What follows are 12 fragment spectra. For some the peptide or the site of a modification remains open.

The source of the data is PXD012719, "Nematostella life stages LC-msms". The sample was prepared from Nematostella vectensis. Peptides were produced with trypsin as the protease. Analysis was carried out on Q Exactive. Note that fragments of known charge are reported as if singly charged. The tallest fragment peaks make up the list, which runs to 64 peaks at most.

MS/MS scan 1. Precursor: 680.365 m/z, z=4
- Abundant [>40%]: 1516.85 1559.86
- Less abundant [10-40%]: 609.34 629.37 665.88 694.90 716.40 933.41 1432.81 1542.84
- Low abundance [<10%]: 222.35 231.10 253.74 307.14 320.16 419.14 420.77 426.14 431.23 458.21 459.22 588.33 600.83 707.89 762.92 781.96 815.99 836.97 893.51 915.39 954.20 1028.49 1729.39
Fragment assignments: y(9)²⁺ = 609.34; y(10)²⁺ = 665.88; y(11)²⁺ = 716.40; y(12) = 1559.86; y(13)²⁺ = 836.97; y(14)²⁺ = 893.51; b(8) = 933.41; y(9)-NH3²⁺ = 600.83; y(11)-NH3²⁺ = 707.89; y(12)-NH3 = 1542.84; b(4)-NH3 = 426.14; b(8)-H2O = 915.39; internal TE = 231.10
Ranking:
1) QGPC(cam)FLTELIQTIFTEQRPK(carb)IR (confidence 30%)

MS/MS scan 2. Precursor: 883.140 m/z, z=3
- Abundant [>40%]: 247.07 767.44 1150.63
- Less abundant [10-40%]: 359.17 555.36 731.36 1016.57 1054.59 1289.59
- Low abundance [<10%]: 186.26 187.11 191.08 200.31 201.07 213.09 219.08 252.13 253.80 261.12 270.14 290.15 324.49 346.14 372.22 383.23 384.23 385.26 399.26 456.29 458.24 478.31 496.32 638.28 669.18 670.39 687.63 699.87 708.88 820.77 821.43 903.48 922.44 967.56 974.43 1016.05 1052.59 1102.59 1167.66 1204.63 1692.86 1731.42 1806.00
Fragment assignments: y(3) = 385.26; y(4) = 456.29; y(5) = 555.36; y(6) = 670.39; y(7) = 767.44; y(7)²⁺ = 384.23; y(9) = 967.56; y(10) = 1054.59; y(11) = 1167.66; y(19)²⁺ = 1016.05; y(22)²⁺ = 1150.63; b(2) = 247.07; b(3) = 346.14; b(14)-NH3²⁺ = 731.36; a(2) = 219.08; internal PD = 213.09; internal PTA-H2O = 252.13; internal PTA = 270.14; internal PTAL = 383.23; internal TALI = 399.26; internal PTALI = 496.32
Ranking:
1) MDVPTALILGTHDNLSTVPDVAPIR picked at isotope +2 (confidence 90%)

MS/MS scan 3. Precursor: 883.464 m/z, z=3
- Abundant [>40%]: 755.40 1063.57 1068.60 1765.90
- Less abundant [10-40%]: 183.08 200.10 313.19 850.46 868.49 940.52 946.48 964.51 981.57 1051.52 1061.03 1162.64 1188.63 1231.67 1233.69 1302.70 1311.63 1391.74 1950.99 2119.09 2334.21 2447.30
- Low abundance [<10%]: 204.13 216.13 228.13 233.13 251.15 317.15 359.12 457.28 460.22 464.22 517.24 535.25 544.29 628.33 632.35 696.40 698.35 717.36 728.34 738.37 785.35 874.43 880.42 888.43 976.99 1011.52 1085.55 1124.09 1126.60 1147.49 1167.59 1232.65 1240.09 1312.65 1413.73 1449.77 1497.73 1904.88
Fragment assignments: y(7) = 850.46; y(8) = 964.51; y(9) = 1063.57; y(10) = 1162.64; y(11) = 1233.69; y(13) = 1391.74; y(17) = 1950.99; y(18)²⁺ = 1011.52; y(19) = 2119.09; y(20)²⁺ = 1124.09; y(21) = 2334.21; y(21)²⁺ = 1167.59; y(22) = 2447.30; b(2) = 200.10; b(3) = 313.19; b(7) = 696.40; b(9) = 940.52; b(10) = 1126.60; b(11)²⁺ = 628.33; b(12) = 1312.65; b(13) = 1413.73; y(19)-NH3²⁺ = 1051.52; b(2)-NH3 = 183.08; b(13)-H2O²⁺ = 698.35; internal QISK = 457.28; internal PAPFWE = 728.34
Ranking:
1) AQISKPAPFWEGTAVVNGEFKELK picked at isotope +2 (confidence 90%)

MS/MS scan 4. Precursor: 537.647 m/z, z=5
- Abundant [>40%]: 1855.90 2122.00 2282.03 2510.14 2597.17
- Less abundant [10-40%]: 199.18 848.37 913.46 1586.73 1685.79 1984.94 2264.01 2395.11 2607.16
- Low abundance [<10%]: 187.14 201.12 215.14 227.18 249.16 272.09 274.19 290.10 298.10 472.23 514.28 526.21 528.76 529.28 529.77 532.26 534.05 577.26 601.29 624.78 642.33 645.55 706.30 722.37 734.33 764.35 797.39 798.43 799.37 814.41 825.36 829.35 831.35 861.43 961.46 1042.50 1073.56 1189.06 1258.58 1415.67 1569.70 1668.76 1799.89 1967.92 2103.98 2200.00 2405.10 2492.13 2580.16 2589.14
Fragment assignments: y(4) = 514.28; y(5) = 642.33; y(6) = 798.43; y(7) = 913.46; y(8) = 1042.50; y(10) = 1258.58; y(11)³⁺ = 472.23; y(13) = 1586.73; y(14) = 1685.79; y(16) = 1855.90; y(17) = 1984.94; y(18) = 2122.00; y(19) = 2282.03; y(20) = 2395.11; y(22) = 2597.17; b(3) = 290.10; y(13)-NH3 = 1569.70; y(14)-NH3 = 1668.76; y(17)-NH3 = 1967.92; y(18)-H2O = 2103.98; y(19)-H2O = 2264.01; y(20)-H2O²⁺ = 1189.06; y(22)-NH3 = 2580.16; b(3)-H2O = 272.09; parent-H2O⁵⁺ = 534.05; internal C(cam)H = 298.10; internal DLC(cam)H = 526.21
Ranking:
1) SSDLC(cam)HEGIVGDRSEEN(deam)RQPQNR (confidence 98%)

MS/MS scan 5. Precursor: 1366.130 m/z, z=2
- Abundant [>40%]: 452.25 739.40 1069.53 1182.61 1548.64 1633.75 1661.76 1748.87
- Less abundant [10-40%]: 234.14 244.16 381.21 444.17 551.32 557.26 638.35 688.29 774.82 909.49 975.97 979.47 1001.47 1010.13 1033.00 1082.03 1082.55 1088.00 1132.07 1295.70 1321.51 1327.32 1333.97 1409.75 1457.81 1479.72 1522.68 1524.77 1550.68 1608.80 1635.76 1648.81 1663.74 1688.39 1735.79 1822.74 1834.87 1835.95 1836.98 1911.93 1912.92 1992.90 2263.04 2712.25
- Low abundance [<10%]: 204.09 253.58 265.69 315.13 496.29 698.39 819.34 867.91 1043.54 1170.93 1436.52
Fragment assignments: y(2) = 234.14; y(3) = 381.21; y(4) = 452.25; y(5) = 551.32; y(6) = 638.35; y(7) = 739.40; y(9) = 909.49; y(10) = 1069.53; y(11) = 1182.61; y(12) = 1295.70; y(13) = 1409.75; y(14) = 1524.77; y(16) = 1748.87; y(17) = 1911.93; b(3) = 315.13; b(4) = 444.17; b(5) = 557.26; b(6) = 688.29; b(7) = 819.34; b(11) = 1321.51; b(13) = 1548.64; b(13)²⁺ = 774.82; y(17)+i = 1912.92
Ranking:
1) ADQELMMYSHDNIIC(cam)GITSVAFSK picked at isotope +1 (confidence 99%)

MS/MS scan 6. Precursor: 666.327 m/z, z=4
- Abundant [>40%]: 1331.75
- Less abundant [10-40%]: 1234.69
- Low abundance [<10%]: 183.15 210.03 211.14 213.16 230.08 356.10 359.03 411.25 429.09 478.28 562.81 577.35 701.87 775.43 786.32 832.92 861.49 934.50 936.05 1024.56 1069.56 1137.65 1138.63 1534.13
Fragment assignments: y(3) = 411.25; y(6) = 775.43; y(8) = 1069.56; y(11)²⁺ = 701.87; y(13)²⁺ = 832.92; b(2) = 230.08; b(8) = 786.32
Ranking:
1) DNEPMAGALVDFGLYFFHNLHVR (confidence 90%)

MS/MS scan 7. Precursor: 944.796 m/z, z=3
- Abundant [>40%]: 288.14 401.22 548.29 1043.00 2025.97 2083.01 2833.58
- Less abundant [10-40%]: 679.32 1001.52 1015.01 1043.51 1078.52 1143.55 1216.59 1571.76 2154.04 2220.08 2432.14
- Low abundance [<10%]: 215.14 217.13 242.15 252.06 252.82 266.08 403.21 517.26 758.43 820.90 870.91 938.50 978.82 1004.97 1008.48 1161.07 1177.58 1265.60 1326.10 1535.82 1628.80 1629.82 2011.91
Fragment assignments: y(3) = 403.21; y(4) = 517.26; y(6) = 758.43; y(8) = 1001.52; y(14) = 1571.76; y(15) = 1628.80; y(19) = 2025.97; y(20) = 2083.01; y(21) = 2154.04; y(23) = 2432.14; y(23)²⁺ = 1216.59; b(2) = 288.14; b(3) = 401.22; b(4) = 548.29; b(5) = 679.32; y(19)-NH3²⁺ = 1004.97
Ranking:
1) (carb)-IMLFMAGPATQGPGMVADNELKNPMR (confidence 40%)

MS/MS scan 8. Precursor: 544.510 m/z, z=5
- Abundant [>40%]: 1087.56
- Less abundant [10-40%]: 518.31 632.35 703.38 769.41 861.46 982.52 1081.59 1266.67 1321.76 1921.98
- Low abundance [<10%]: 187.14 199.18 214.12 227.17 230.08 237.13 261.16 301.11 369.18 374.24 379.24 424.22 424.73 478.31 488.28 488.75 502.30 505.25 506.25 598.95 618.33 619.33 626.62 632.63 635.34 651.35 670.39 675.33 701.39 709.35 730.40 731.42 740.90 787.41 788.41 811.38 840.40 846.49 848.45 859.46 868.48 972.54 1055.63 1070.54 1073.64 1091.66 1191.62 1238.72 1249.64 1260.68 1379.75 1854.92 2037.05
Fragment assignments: y(4) = 518.31; y(5) = 632.35; y(6) = 769.41; y(7) = 868.48; y(8) = 982.52; y(9) = 1081.59; y(11) = 1266.67; y(12) = 1379.75; y(13)²⁺ = 740.90; b(3) = 379.24; b(4) = 478.31; b(10) = 1091.66; b(11) = 1238.72; b(12)²⁺ = 670.39; y(11)-NH3 = 1249.64; b(10)-H2O = 1073.64; b(12)-H2O = 1321.76
Ranking:
1) KLHVKPSISTFTLGQVNVHNPFVR (confidence 99%)

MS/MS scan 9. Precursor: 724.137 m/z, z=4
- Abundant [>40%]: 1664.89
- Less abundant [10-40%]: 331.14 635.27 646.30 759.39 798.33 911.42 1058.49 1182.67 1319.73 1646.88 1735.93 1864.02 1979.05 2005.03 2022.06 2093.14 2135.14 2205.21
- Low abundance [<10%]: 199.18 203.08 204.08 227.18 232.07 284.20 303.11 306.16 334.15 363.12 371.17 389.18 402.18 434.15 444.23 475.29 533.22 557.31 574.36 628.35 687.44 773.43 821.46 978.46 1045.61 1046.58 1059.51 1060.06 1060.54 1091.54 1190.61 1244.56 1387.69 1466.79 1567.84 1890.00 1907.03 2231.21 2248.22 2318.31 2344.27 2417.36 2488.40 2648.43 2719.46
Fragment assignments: y(16) = 1907.03; y(17) = 2022.06; y(18) = 2135.14; y(19) = 2248.22; b(2) = 203.08; b(3) = 363.12; b(4) = 434.15; b(5) = 533.22; b(6) = 646.30; b(7) = 759.39; y(16)-NH3 = 1890.00; y(17)-NH3 = 2005.03; y(19)-NH3 = 2231.21; y(20)-NH3 = 2344.27
Ranking:
1) MAC(cam)AVLLLDKAPTFHH(cam)MQVLVNTVK (confidence 15%)
2) MAC(cam)AVLLLDKAPTFH(cam)HMQVLVNTVK (confidence 10%)
3) MAC(cam)AVLLLDKAPTFHHM(cam)QVLVNTVK (confidence 10%)

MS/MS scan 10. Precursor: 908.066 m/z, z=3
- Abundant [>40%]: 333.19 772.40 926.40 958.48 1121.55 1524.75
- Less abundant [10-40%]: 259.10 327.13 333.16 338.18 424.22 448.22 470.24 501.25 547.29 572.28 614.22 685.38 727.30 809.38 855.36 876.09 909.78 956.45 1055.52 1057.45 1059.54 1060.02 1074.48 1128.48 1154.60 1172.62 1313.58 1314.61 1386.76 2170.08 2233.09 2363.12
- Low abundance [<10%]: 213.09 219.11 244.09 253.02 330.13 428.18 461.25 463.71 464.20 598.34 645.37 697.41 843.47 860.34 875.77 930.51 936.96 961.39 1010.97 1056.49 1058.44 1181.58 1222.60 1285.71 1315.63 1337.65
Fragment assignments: y(2) = 338.18; y(3) = 501.25; y(4) = 572.28; y(5) = 685.38; y(6) = 772.40; y(7) = 958.48; y(8) = 1121.55; y(9) = 1222.60; b(5) = 614.22; b(6) = 727.30; b(7) = 855.36; b(7)²⁺ = 428.18; b(8) = 926.40; b(8)²⁺ = 463.71; b(9) = 1057.45; b(10) = 1128.48; internal AEE = 330.13
Ranking:
1) (carb)-AMC(cam)HAIQAMAEENTYWSLAYYR (confidence 65%)

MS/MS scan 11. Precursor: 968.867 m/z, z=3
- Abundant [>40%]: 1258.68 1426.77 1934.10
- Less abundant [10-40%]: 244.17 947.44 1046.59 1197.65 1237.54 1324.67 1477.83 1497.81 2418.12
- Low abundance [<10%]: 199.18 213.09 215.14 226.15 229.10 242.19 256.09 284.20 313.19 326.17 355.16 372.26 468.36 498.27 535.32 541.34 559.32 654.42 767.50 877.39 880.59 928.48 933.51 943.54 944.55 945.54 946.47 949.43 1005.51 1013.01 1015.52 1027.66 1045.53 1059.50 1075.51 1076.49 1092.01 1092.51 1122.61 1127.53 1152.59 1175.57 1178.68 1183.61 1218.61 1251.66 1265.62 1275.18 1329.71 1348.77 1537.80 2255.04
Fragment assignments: y(2) = 244.17; y(3) = 372.26; y(4) = 535.32; y(8) = 933.51; y(9) = 1046.59; y(11) = 1258.68; y(12) = 1329.71; y(13) = 1426.77; y(22)²⁺ = 1218.61; y(23)²⁺ = 1275.18; b(4) = 468.36; b(6) = 654.42; b(7) = 767.50; b(8) = 880.59; b(9) = 1027.66; b(12) = 1348.77; b(13) = 1477.83; y(2)-H2O = 226.15; y(14)-H2O = 1537.80; a(2) = 199.18; internal PD = 213.09; internal LK = 242.19; internal GLI = 284.20
Ranking:
1) ILKLEGLIFTGYEPAPDLGNNIYKPK picked at isotope +1 (confidence 99%)

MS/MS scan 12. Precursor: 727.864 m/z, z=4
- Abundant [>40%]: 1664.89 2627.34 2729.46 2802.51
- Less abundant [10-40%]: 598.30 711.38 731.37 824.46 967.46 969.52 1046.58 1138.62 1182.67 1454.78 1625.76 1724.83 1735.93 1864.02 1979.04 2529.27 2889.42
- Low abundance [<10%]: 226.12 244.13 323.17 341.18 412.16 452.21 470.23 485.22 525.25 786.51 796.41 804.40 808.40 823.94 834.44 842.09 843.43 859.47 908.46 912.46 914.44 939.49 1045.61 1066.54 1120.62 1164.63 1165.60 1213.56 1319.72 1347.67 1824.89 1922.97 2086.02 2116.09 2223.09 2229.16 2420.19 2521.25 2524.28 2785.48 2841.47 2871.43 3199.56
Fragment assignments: y(6) = 731.37; y(7) = 859.47; y(11) = 1347.67; y(13) = 1625.76; y(14) = 1724.83; y(15)²⁺ = 912.46; y(16) = 1922.97; y(17) = 2086.02; y(18) = 2223.09; b(5)-NH3 = 470.23; b(8)-H2O = 804.40; b(9)-H2O = 967.46; b(10)-H2O = 1066.54; b(11)-H2O = 1165.60
Ranking:
1) QGTVTPTHYVVVYDTSNWKPDIMQK picked at isotope +1 (confidence 90%)